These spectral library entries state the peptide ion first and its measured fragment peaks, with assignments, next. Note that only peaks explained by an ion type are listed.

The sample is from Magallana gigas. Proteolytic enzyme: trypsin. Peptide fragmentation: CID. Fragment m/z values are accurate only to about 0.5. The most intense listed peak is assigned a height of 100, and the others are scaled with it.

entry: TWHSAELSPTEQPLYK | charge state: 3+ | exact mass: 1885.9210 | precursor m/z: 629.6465
447.99|8 <b8-H2O²⁺>
456.94|17 <b8²⁺>
479.33|25 <y8-H2O²⁺>
488.53|100 <y8²⁺>
505.43|6 <b9²⁺>
520.48|10 <y4>
523.03|13 <y9-H2O²⁺>
531.98|15 <y9²⁺>
620.67|10 <b11²⁺>
648.36|7 <y5>
684.65|13 <b12²⁺>
712.40|4 <b6>
777.44|5 <y6>
825.50|8 <b7>
871.35|19 <b15²⁺>
878.59|4 <y7>
912.42|53 <b8>
913.45|29 <b8 isotope>
975.54|16 <y8>
976.58|8 <y8 isotope>
Confidence: firm

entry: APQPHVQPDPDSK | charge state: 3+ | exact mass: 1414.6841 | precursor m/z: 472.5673
169.12|5 <b2>
175.22|31 <y3²⁺>
234.28|34 <y2>
379.92|21 <b7²⁺>
428.27|12 <b8²⁺ or y4-H2O>
446.28|49 <y4>
447.28|12 <y4 isotope>
449.11|100 <y12³⁺>
485.89|51 <b9²⁺>
511.87|6 <y9²⁺>
560.42|31 <y10²⁺>
591.97|90 <b11²⁺>
624.53|26 <y11²⁺>
630.38|8 <b6>
658.37|21 <y6>
673.01|16 <y12²⁺>
758.41|18 <b7>
Confidence: firm

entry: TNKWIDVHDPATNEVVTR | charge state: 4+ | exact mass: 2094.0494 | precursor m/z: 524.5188
175.16|2 <y1>
276.30|10 <y2>
375.34|87 <y3>
376.30|6 <y3 isotope>
474.39|27 <y4>
475.45|4 <y4 isotope>
541.51|56 <b14³⁺>
574.48|53 <b15³⁺>
603.50|7 <y5>
639.58|13 <b11²⁺>
689.88|14 <b12²⁺>
747.20|31 <b13²⁺>
758.41|3 <b6>
811.67|100 <b14²⁺>
Confidence: firm

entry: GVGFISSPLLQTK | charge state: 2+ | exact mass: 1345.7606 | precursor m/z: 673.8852
248.22|6 <y2>
333.20|9 <a4>
361.12|12 <b4>
376.33|7 <y3>
446.35|21 <a5>
474.26|28 <b5>
489.40|4 <y4>
543.34|7 <b6-H2O>
561.41|11 <b6>
595.94|7 <y11²⁺>
630.39|8 <b7-H2O>
648.40|13 <b7>
665.02|34 <precursor-H2O²⁺>
699.52|31 <y6>
768.45|5 <y7-H2O>
786.52|31 <y7>
858.35|5 <b9>
873.53|100 <y8>
874.37|5 <y8 isotope>
971.47|9 <b10>
986.60|49 <y9>
1099.46|13 <b11>
1200.51|10 <b12>
Confidence: firm

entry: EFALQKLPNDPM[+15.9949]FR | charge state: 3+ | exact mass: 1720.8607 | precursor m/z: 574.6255
330.14|3 <b3-H2O>
443.13|28 <b4-H2O>
446.83|39 <y7²⁺>
459.06|9 <y11³⁺>
503.45|12 <y8²⁺>
566.42|21 <y4>
567.39|36 <y9²⁺>
622.81|16 <y10-NH3²⁺ or y10-H2O²⁺>
631.49|100 <y10²⁺>
681.47|5 <y5>
688.03|13 <y11²⁺>
699.40|4 <b6-H2O>
723.54|23 <y12²⁺>
795.21|9 <y6>
796.34|4 <y6 isotope>
812.58|17 <b7-H2O>
892.44|18 <y7>
1005.58|3 <y8>
Confidence: firm

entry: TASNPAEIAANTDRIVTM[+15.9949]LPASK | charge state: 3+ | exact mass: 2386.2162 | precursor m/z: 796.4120
402.39|2 <y4>
672.28|12 <y19³⁺>
710.38|5 <y20³⁺>
731.38|3 <y13²⁺>
733.39|8 <y21-H2O³⁺>
754.59|2 <b15-H2O²⁺>
767.21|7 <y14²⁺>
802.74|2 <y15²⁺>
859.28|16 <y16²⁺>
923.78|7 <y17²⁺>
959.25|7 <y18²⁺>
998.82|2 <y19-H2O²⁺>
1007.64|42 <y19²⁺>
1064.86|16 <y20²⁺>
1108.45|100 <y21²⁺>
Confidence: firm